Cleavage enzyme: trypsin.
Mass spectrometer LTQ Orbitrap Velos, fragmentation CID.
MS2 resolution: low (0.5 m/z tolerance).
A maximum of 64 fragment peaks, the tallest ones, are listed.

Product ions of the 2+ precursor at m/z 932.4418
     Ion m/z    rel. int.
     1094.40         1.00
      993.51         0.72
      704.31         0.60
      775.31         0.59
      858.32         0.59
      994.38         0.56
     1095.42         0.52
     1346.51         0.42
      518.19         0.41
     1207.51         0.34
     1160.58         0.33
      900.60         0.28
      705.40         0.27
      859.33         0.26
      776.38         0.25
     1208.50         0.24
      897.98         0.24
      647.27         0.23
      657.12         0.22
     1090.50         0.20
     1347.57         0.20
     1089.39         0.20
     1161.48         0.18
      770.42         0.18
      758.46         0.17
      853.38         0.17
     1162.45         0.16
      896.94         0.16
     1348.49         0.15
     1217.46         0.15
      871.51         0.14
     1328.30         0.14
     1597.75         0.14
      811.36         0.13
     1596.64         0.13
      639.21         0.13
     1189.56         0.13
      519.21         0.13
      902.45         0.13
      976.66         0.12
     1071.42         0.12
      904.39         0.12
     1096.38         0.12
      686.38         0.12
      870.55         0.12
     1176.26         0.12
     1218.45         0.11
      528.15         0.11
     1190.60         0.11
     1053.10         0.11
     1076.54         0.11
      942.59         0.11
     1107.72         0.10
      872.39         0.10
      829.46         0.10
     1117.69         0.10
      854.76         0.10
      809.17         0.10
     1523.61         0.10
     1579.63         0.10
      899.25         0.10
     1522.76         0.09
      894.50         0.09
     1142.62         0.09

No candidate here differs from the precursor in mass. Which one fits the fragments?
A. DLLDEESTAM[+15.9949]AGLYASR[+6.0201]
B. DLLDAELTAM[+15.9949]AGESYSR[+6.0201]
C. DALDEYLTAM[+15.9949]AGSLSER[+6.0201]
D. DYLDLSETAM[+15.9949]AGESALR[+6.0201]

Which one? B, DLLDAELTAM[+15.9949]AGESYSR[+6.0201]. Tally of matched b and y ions: 3 for A, 18 for B, 1 for C and 0 for D.

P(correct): 0.99
Peak identities:
518.19	y4
519.21	y4 isotope
528.15	b5
639.21	b6-H2O
647.27	y5
657.12	b6
704.31	y6
705.40	y6 isotope
770.42	b7
775.31	y7
776.38	y7 isotope
853.38	b8-H2O
871.51	b8
872.39	b8 isotope
993.51	y9
994.38	y9 isotope
1071.42	b10-H2O
1089.39	b10
1094.40	y10
1095.42	y10 isotope
1160.58	b11
1161.48	b11 isotope
1189.56	a12 or y11-H2O
1207.51	y11
1208.50	y11 isotope
1217.46	b12
1218.45	b12 isotope
1346.51	b13
1347.57	b13 isotope
1522.76	y14
1523.61	y14 isotope
1596.64	b15
1597.75	b15 isotope